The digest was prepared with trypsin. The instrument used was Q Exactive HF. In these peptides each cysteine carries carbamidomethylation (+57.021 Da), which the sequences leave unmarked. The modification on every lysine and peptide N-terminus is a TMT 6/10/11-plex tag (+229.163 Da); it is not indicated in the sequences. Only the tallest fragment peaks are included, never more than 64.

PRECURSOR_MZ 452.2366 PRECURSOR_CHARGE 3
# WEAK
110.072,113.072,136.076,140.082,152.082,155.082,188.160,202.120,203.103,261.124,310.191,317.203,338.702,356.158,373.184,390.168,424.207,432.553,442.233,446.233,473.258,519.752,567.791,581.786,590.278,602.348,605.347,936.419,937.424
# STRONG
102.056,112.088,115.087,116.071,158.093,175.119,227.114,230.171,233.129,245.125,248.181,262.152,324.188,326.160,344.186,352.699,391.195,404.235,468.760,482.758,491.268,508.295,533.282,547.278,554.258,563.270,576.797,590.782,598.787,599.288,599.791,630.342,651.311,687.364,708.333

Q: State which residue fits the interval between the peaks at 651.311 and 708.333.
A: The two peaks differ by 57.022; this matches glycine (G), residue mass 57.021.

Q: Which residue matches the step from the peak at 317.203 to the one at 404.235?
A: For a gap of 87.032, the match is serine (S), with residue mass 87.032.

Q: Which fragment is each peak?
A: y1 = 175.119, y2 = 262.152, y3 = 391.195, y4 = 554.258, y5 = 651.311, y5^2 = 326.160, y6 = 708.333, y9^2 = 519.752, b1 = 317.203, b2 = 404.235, b3 = 491.268, b4^2 = 324.188, b5^2 = 352.699, b7^2 = 482.758, b8^2 = 547.278, y1-NH3 = 158.093, y2-NH3 = 245.125, y3-H2O = 373.184, y7-NH3^2 = 424.207, b3-H2O = 473.258, b4-NH3 = 630.342, b5-NH3 = 687.364, b5-NH3^2 = 344.186, b9-H2O^2 = 581.786, prec-H2O^3 = 446.233, GP internal = 155.082, PY-CO internal = 233.129, PY internal = 261.124, PYE internal = 390.168, immonium E = 102.056, immonium R-NH3 = 112.088, immonium Y = 136.076, cleaved tag = 230.171

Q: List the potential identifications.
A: SSSRGPYESR
Reliability: 99%

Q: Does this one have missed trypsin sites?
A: 1, on the C-terminal side of R4.

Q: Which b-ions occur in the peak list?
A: b1, b2, b3, b4, b5, b7 and b8.